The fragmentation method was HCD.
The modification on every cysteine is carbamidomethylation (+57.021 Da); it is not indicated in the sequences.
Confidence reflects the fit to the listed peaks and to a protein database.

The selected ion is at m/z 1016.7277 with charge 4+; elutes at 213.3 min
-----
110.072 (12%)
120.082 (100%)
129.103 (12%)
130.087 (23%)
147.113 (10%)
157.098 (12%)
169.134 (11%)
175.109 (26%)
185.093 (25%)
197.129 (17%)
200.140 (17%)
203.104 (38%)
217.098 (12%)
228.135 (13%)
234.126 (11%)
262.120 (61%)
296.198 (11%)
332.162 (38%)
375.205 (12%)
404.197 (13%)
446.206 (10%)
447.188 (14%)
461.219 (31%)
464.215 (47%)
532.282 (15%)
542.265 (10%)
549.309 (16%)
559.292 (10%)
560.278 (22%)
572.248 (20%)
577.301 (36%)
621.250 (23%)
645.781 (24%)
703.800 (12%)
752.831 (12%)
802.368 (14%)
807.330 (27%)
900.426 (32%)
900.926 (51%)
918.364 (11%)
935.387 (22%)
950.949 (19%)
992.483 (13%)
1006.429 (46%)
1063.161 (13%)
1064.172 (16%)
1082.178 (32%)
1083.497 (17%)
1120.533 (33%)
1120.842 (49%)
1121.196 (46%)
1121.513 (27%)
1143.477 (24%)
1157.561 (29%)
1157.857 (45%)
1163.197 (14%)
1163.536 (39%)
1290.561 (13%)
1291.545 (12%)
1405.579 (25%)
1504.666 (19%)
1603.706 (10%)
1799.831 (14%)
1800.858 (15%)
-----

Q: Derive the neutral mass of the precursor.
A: (m/z − 1.00728) × 4 = 4062.882 Da.

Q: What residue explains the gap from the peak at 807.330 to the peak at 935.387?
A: Measured gap 128.057 versus residue mass 128.059: a match to glutamine (Q).

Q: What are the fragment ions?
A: 147.113: y1, 404.197: y3, 461.219: y4, 621.250: y5, 807.330: y6, 935.387: y7, 1006.429: y8, 1143.477: y9, 572.248: y9(2+), 1290.561: y10, 645.781: y10(2+), 1405.579: y11, 1504.666: y12, 752.831: y12(2+), 1603.706: y13, 802.368: y13(2+), 1799.831: y15, 900.426: y15(2+), 950.949: y16(2+), 992.483: y25(3+), 1063.161: y27(3+), 1082.178: y28(3+), 1120.533: y29(3+), 1163.197: y30(3+), 1800.858: y31(2+), 203.104: b2, 464.215: b4, 577.301: b5, 129.103: y1-H2O, 130.087: y1-NH3, 918.364: y7-NH3, 185.093: b2-H2O, 332.162: b3-H2O, 446.206: b4-H2O, 447.188: b4-NH3, 559.292: b5-H2O, 560.278: b5-NH3, 175.109: a2, 549.309: a5, 169.134: internal PV-CO, 197.129: internal PV, 200.140: internal NI-CO, 228.135: internal NI, 234.126: internal FN-CO, 262.120: internal FN, 296.198: internal PVV, 375.205: internal FNI, 110.072: immonium H, 120.082: immonium F, 900.926: y15(2+) M+1, 1163.536: y30(3+) M+1

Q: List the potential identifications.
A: {"TTFNIQDGPDFQDRVVNSETPVVVDFHAQWCGPCK": 0.99}

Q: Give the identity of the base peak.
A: The ion immonium F accounts for m/z 120.082: the immonium ion of phenylalanine.

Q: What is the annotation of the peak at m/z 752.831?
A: m/z 752.831 is assigned as y12(2+), that is, the last 12 residues (VDFHAQWCGPCK), charge 2+.

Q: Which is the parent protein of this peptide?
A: Thioredoxin, mitochondrial (TXN2, Q99757), residues 60 to 94.